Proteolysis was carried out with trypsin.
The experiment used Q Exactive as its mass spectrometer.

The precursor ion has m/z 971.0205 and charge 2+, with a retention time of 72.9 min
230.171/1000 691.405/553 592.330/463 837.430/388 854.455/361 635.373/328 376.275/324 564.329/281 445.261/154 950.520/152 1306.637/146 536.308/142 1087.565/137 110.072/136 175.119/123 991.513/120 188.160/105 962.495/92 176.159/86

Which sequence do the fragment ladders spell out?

With m/z 971.0205 and charge 2+, the precursor has a neutral mass of 1940.026 Da.

Reading the y ions from the C-terminus, with water plus a proton (19.018) as the start:
y1 376.275: +357.257 = K(+229.16)
y2 536.308: +160.033 = C(+57.02)
y3 635.373: +99.065 = V
y5 837.430: +202.057 = a gap that fits D + S (order open)
y6 950.520: +113.090 = L/I
y7 1087.565: +137.045 = H
From the end of the y ladder to the whole peptide (MH+): 853.47 = an unassigned stretch

From a start of one proton (1.007), the b ions read from the N-terminal end:
b2 445.261: +444.254 = a gap that fits N + T, or Q + S, after taking off the terminal +229.16 (order open)
b3 592.330: +147.069 = F
b4 691.405: +99.075 = V
b5 854.455: +163.050 = Y
b6 991.513: +137.058 = H
b? 1306.637: +315.124 = a gap that fits E + W (order open)
From: last b ion; to: whole peptide (MH+ - H2O); difference: 616.39 = an unassigned stretch

That gives [444.254 Da]FVYHL[202.057 Da]VC(cam)K(tmt); these steps do not settle the rest. Read L as L or I.

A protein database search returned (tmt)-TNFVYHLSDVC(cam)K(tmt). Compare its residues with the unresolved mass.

(tmt)-TN accounts for the 444.254 gap (calc. 444.254).
SD accounts for the 202.057 gap (calc. 202.059).
Its calculated mass is 1940.023 Da, and the precursor gives 1940.026.

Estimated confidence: high, 99%
What each peak is: 376.275: y1+; 536.308: y2+; 635.373: y3+; 837.430: y5+; 950.520: y6+; 1087.565: y7+; 445.261: b2+; 592.330: b3+; 691.405: b4+; 854.455: b5+; 991.513: b6+; 1306.637: b9+; 564.329: a3+; 962.495: prec-NH3++; 110.072: imm. H; 230.171: tag ion